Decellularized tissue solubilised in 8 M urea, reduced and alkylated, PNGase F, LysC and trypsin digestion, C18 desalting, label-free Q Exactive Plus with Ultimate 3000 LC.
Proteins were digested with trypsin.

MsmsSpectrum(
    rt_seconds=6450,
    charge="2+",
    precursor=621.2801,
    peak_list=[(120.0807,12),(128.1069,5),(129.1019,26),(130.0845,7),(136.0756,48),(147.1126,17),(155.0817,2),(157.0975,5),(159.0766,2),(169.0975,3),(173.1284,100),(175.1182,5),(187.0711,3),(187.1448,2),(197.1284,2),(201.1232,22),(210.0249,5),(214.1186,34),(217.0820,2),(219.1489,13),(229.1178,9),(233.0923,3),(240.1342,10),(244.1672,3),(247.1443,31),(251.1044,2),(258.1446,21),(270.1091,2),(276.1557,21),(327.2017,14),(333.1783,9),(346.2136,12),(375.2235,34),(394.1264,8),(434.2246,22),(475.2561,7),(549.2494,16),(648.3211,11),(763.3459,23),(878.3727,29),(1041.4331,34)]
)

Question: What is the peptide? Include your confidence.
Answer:
1. SLYDDVDTGEK - very strong

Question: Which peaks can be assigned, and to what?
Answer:
147.1126,y(1)
276.1557,y(2)
333.1783,y(3)
434.2246,y(4)
549.2494,y(5)
648.3211,y(6)
763.3459,y(7)
878.3727,y(8)
1041.4331,y(9)
201.1232,b(2)
129.1019,y(1)-H2O
130.0845,y(1)-NH3
258.1446,y(2)-H2O
173.1284,a(2)
159.0766,int(TG)
187.0711,int(GE)
217.0820,int(DT)
394.1264,int(YDD)
136.0756,imm. Y

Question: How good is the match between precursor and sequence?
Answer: Against the calculated m/z of 621.2802, the error is -0.2 ppm.